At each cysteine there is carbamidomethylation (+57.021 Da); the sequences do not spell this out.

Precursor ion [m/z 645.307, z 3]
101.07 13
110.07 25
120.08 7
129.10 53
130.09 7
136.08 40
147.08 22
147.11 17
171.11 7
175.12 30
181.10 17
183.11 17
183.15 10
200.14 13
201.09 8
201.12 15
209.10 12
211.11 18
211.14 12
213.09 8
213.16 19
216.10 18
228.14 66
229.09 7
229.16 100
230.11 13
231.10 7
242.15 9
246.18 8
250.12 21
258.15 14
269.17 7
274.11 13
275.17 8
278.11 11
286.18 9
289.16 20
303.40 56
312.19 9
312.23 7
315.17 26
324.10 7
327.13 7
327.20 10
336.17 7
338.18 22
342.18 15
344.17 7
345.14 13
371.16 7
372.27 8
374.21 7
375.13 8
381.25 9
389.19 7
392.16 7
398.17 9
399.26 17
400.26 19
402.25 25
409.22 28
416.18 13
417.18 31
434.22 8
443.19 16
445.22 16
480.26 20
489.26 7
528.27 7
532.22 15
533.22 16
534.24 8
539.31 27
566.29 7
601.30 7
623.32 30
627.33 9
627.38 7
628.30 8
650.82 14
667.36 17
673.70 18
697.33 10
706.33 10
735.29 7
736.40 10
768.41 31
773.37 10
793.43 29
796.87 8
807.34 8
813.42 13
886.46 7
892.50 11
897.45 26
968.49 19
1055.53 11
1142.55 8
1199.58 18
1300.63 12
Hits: {"LNNYETGSSAETQHLNR": "99%"}
PTMs: none; Bond coverage: 14 of 16; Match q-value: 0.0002; Neutral mass: 1932.899 Da
Peak identities:
  175.12 y1
  289.16 y2
  402.25 y3
  539.31 y4
  667.36 y5
  768.41 y6
  897.45 y7
  968.49 y8
  1055.53 y9
  528.27 y9 2+
  1142.55 y10
  1199.58 y11
  1300.63 y12
  650.82 y12 2+
  796.87 y14 2+
  228.14 b2
  342.18 b3
  706.33 y13-H2O 2+
  211.11 b2-NH3
  200.14 a2
  392.16 internal NNY
  480.26 internal TQHL
  101.07 Imm-Q
  110.07 Imm-H
  136.08 Imm-Y

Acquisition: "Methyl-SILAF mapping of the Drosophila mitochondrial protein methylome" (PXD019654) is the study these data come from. In terms of species, the sample is from Drosophila melanogaster. Proteins were cut into peptides with trypsin. For these spectra the fragmentation method was HCD.